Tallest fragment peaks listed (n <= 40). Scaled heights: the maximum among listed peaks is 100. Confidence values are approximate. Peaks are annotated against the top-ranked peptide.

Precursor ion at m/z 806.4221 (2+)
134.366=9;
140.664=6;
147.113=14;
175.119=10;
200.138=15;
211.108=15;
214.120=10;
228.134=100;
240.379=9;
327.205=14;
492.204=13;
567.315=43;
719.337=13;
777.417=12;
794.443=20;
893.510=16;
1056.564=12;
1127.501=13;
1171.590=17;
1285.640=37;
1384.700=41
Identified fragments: y1 147.113, y5 567.315, y7 794.443, y8 893.510, y9 1056.564, y10 1171.590, y11 1285.640, y12 1384.700, b2 228.134, b3 327.205, b6 719.337, y7-NH3 777.417, b2-NH3 211.108, a2 200.138, internal VN 214.120
Top candidate: VQVNDYVQVYGTVK
Confidence: 99%
Also possible: none in contention
PTMs: none
Molecular formula: C73H114N18O23
Mass error: -0.5 ppm
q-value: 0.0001
From protein: Replication protein A 32 kDa subunit-like (LOC113498958, A0A7E5W334)
Observed mass: 1610.830 Da

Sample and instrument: Species listed for the study: Spodoptera frugiperda and Trichoplusia ni. Sample details: strain: High Five; material: cells; extract: tryptic peptides, high pH reversed-phase prefractionated; method: MaxQuant Andromeda peak list, HCD FTMS. Digestion enzyme: trypsin. Processing: isotope clusters collapsed and converted to charge 1; other peaks left as measured.